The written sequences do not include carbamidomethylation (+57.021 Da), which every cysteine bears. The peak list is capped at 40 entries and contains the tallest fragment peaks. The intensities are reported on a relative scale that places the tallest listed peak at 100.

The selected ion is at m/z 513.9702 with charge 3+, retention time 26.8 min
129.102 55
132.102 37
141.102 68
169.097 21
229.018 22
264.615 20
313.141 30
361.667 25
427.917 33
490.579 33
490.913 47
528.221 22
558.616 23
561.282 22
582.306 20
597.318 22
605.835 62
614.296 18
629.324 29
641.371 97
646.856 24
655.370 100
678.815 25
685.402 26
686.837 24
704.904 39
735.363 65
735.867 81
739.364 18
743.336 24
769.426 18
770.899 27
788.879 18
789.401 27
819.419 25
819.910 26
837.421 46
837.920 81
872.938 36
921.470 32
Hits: {"KNQAVKERAQGVVL": "60%"}
Measured neutral mass: 1538.889 Da
Fragment matches: 655.370 is b12²⁺, 605.835 is b11²⁺, 704.904 is b13²⁺, 132.102 is y1, 646.856 is b12-NH3²⁺, 597.318 is b11-NH3²⁺

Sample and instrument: The specimen is from Homo sapiens. Sample conditions: material: frontal cortex; clinical group: Alzheimer's disease. The digesting enzyme was Lys-N. The instrument in this experiment was Orbitrap Eclipse; ions were fragmented by HCD.